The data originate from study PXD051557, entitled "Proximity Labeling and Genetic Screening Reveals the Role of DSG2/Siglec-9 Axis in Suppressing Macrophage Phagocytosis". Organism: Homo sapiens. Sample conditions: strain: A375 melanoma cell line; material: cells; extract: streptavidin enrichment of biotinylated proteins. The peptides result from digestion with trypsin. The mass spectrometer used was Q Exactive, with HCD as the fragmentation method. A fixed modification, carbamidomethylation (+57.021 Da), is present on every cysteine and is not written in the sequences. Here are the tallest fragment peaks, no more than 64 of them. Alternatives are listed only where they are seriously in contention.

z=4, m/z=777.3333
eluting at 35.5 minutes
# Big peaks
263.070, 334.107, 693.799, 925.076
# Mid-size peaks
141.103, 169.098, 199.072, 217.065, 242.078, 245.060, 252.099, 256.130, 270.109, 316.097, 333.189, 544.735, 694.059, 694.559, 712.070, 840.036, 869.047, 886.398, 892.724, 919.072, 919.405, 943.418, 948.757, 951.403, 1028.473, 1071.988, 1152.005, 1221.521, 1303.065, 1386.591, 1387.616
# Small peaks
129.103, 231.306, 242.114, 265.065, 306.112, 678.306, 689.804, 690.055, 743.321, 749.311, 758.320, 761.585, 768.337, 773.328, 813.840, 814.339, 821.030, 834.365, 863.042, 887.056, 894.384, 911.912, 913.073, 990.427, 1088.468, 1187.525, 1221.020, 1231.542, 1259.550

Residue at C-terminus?
Arginine, symbol R.

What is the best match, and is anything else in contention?
M(ox)DAPASGSACSGLNKQEPGGSHGSETEDTGR, probability 99%

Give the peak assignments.
y3 at 333.189, y6 at 678.306, y8 at 894.384, y9 at 951.403, y10 at 1088.468, y10^2+ at 544.735, y14 at 1386.591, y14^2+ at 693.799, y15^2+ at 758.320, y17^2+ at 886.398, y18^2+ at 943.418, y20^2+ at 1028.473, y21^2+ at 1071.988, y22^2+ at 1152.005, y22^3+ at 768.337, y23^2+ at 1187.525, y24^3+ at 821.030, y25^2+ at 1259.550, y25^3+ at 840.036, y26^2+ at 1303.065, y26^3+ at 869.047, y27^3+ at 892.724, y28^3+ at 925.076, y28^4+ at 694.059, y29^3+ at 948.757, b2 at 263.070, b3 at 334.107, y15-H2O^2+ at 749.311, y16-NH3^2+ at 813.840, b2-CH4SO at 199.072, b2-H2O at 245.060, b3-CH4SO at 270.109, b3-H2O at 316.097, a3 at 306.112, int AP-CO at 141.103, int AP at 169.098, int PAS at 256.130, y16-NH3^2+ isotope at 814.339